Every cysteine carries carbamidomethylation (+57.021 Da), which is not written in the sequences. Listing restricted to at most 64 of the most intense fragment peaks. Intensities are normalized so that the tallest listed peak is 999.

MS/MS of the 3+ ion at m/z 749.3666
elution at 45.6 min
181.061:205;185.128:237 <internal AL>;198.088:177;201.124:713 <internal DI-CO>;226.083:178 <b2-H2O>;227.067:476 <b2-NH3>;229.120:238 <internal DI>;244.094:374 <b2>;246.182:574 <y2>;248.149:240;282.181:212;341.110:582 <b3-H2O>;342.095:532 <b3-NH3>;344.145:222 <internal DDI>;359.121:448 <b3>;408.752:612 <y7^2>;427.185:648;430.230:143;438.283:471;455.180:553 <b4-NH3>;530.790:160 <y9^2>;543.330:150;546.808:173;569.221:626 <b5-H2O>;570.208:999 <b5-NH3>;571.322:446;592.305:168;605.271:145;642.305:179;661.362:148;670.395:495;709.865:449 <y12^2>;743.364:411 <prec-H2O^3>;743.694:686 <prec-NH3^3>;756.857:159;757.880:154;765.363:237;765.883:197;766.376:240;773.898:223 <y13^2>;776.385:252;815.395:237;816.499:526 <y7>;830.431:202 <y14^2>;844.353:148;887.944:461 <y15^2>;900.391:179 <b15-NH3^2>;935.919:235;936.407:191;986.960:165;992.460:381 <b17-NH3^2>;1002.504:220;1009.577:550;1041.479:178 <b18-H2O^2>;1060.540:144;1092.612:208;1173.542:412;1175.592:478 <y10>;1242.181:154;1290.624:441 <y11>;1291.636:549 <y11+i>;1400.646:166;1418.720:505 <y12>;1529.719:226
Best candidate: QDDIDLQKDDEDTREALVK 99%
Monoisotopic mass: 2245.0710 Da | Mass error: +3.1 ppm | Explained intensity: 61% | Source protein: Telomeric repeat-binding factor 2-interacting protein 1 (TERF2IP, Q9NYB0) | Residues whose order the peaks leave open: Q1-D2, E11-D12, T13-L17, V18-K19

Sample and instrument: Source organism: Homo sapiens. Conditions of this sample: material: cultured colon cancer cells; method: Q Exactive LC-MS/MS. The protein sample was treated with trypsin for digestion. The fragments were produced by HCD.